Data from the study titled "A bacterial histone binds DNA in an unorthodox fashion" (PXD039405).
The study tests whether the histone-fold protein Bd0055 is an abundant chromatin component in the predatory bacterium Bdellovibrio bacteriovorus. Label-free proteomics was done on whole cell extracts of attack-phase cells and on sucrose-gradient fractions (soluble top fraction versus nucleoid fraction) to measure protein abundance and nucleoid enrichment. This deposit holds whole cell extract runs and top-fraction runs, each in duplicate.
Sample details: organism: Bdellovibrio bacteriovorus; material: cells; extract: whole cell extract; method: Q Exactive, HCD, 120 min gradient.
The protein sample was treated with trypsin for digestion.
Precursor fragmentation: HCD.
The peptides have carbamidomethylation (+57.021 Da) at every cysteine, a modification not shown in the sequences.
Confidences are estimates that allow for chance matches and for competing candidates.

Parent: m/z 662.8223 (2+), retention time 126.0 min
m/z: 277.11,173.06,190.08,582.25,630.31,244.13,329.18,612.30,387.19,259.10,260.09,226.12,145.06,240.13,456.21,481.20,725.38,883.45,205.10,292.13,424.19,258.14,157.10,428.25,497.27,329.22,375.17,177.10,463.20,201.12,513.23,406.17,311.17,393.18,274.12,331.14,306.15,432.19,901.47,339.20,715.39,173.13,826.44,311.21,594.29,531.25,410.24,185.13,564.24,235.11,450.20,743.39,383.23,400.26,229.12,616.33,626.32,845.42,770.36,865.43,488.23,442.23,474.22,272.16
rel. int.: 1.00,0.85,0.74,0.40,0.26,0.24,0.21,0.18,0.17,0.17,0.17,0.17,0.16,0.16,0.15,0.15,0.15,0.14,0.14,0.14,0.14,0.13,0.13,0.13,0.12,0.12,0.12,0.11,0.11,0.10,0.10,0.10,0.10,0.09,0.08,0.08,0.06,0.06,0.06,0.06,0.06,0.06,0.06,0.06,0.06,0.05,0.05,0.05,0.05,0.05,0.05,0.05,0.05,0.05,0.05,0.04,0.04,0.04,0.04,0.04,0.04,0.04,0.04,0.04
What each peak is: 145.06 internal GS, 157.10 b2, 173.06 y2-NH3, 173.13 internal SL-CO, 177.10 internal GF-CO, 185.13 internal LA, 190.08 y2, 201.12 internal SL, 205.10 internal GF, 226.12 b3-H2O, 229.12 internal DI, 235.11 internal FS, 240.13 internal GSL-H2O, 244.13 b3, 258.14 internal GSL, 259.10 y3-H2O, 260.09 y3-NH3, 272.16 internal SLA, 277.11 y3, 292.13 internal GFS, 306.15 internal TGF, 329.18 internal GSLA, 339.20 b4-H2O, 387.19 internal LASD, 393.18 internal TGFS, 400.26 a5, 406.17 y4-H2O, 410.24 b5-H2O, 424.19 y4, 428.25 b5, 463.20 y5-H2O, 481.20 y5, 497.27 b6-H2O, 564.24 y6-H2O, 582.25 y6, 612.30 b7-H2O, 630.31 b7, 725.38 b8-H2O, 743.39 b8, 826.44 b9-H2O, 883.45 b10-H2O, 901.47 b10
First choice: VGSLASDITGFSGN
ID confidence: very high, 99%
Modifications: none
Calculated mass: 1323.6307 Da
Precursor mass error: -0.5 ppm
Backbone bonds with an ion: 9 of 13
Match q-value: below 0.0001
Neutral mass: 1323.630 Da